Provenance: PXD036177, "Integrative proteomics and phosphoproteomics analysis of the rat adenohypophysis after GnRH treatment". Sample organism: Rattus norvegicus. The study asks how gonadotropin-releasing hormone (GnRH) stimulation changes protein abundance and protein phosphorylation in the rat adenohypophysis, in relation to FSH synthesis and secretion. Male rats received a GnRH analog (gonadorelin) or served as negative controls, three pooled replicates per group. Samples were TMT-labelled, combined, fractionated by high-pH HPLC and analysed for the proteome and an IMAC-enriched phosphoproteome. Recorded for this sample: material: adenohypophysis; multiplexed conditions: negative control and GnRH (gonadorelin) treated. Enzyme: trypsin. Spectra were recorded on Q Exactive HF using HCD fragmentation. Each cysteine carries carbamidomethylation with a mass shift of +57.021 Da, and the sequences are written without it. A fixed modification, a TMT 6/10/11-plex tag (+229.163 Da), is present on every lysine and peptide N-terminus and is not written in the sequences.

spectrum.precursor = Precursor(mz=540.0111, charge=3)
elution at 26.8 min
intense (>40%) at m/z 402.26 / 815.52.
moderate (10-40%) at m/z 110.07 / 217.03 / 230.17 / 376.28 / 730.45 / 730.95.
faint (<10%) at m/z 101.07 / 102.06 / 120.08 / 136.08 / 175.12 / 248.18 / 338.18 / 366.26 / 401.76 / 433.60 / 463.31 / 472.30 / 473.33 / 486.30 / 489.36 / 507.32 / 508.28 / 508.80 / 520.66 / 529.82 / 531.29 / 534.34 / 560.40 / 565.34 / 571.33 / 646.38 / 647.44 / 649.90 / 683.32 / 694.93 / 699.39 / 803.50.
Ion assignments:
mz,ion
230.17,whole tag
376.28,y(1)
402.26,b(3)++
486.30,b(5)++
489.36,y(2)
529.82,b(6)++
534.34,p-NH3+++
560.40,y(3)
565.34,b(7)++
647.44,y(4)
803.50,b(3)
815.52,y(6)
Best candidate: TKDPASALK
Chance of being right: 0.99
Also possible: n/a
Modifications: only the fixed ones
Calculated monoisotopic mass: 1617.0070 Da
Precursor mass error: +2.8 ppm
Bond coverage: 5 of 8
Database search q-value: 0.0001
Protein: Pseudouridylate synthase 7 homolog (Pus7, A0A8I5ZQ13)
Neutral mass: 1617.011 Da
Residues the ladder does not order: T1-D3, P4-A5